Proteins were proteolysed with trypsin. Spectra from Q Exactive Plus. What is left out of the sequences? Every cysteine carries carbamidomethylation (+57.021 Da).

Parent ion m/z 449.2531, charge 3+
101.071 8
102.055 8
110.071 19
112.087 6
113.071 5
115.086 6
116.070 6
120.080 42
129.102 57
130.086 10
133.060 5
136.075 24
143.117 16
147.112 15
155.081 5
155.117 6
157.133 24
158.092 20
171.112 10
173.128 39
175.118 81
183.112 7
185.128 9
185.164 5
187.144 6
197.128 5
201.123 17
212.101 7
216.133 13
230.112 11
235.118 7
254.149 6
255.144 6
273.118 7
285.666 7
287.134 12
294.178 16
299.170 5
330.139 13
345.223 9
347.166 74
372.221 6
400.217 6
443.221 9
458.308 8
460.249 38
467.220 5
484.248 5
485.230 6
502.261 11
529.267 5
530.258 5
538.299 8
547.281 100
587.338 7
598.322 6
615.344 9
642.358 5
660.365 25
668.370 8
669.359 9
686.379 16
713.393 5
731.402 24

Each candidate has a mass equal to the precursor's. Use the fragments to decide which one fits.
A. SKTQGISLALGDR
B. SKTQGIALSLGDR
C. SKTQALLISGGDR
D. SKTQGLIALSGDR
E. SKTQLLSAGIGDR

The answer is B. How many b and y ions does each candidate match? 7 for A, 10 for B, 3 for C, 7 for D and 4 for E.

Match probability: 95%
Annotated peaks: y1+ = 175.118 | y3+ = 347.166 | y4+ = 460.249 | y5+ = 547.281 | y6+ = 660.365 | y7+ = 731.402 | b2+ = 216.133 | b5+ = 502.261 | b6+ = 615.344 | b7+ = 686.379 | y1-NH3+ = 158.092 | y2-NH3+ = 273.118 | y3-NH3+ = 330.139 | y4-NH3+ = 443.221 | y5-H2O+ = 529.267 | y5-NH3+ = 530.258 | y6-H2O+ = 642.358 | y7-H2O+ = 713.393 | b3-H2O+ = 299.170 | b5-H2O+ = 484.248 | b5-NH3+ = 485.230 | b6-NH3+ = 598.322 | b7-H2O+ = 668.370 | b7-NH3+ = 669.359 | GI-CO internal = 143.117 | IA-CO internal = 157.133 | GI internal = 171.112 | LS-CO internal = 173.128 | LS-H2O internal = 183.112 | IA internal = 185.128 | LS internal = 201.123 | TQ-H2O internal = 212.101 | TQ internal = 230.112 | TQG internal = 287.134 | TQGI internal = 400.217 | immonium Q = 101.071 | immonium R-NH3 = 112.087